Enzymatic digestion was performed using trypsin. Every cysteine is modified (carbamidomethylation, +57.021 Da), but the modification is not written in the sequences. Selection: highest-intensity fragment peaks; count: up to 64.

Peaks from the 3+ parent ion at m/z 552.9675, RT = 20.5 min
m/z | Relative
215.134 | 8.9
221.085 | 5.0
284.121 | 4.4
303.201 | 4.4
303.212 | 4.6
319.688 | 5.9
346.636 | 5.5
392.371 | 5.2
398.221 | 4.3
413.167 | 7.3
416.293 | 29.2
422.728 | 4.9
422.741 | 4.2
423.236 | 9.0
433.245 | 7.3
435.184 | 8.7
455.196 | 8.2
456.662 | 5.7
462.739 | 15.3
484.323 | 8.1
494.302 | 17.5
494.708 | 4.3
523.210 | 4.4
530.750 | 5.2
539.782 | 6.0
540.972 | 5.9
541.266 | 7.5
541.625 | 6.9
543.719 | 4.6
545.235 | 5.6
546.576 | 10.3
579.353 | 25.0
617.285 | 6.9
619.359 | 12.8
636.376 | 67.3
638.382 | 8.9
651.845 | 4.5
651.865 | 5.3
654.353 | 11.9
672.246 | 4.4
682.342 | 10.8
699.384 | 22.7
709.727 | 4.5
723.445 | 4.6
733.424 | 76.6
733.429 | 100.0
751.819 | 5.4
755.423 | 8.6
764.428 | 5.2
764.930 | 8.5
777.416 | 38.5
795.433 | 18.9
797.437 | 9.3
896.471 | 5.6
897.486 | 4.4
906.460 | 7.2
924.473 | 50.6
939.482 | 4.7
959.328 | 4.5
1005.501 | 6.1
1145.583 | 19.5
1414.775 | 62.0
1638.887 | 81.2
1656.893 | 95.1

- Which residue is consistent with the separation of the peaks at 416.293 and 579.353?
  The gap amounts to 163.060; the matching residue is tyrosine (Y) at residue mass 163.063.

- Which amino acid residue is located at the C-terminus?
  Arginine [R].

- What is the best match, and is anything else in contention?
  EIIRPADEPGYIKR
ID confidence: 99%
Could also be: nothing close

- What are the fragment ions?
  303.212 (y2), 416.293 (y3), 579.353 (y4), 636.376 (y5), 733.429 (y6), 1145.583 (y10), 1414.775 (y12), 764.428 (y13^2), 795.433 (b7), 398.221 (b7^2), 924.473 (b8), 462.739 (b8^2), 539.782 (b10^2), 619.359 (y5-NH3), 422.741 (y7-H2O^2), 699.384 (y12-NH3^2), 755.423 (y13-H2O^2), 494.302 (b4-H2O), 777.416 (b7-H2O), 906.460 (b8-H2O), 215.134 (a2), 896.471 (a8), 1656.893 (p), 284.121 (internal PAD), 413.167 (internal PADE), 764.930 (y13^2 M+1)

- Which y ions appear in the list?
  y2, y3, y4, y5, y6, y10, y12 and y13.

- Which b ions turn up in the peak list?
  b7, b8 and b10.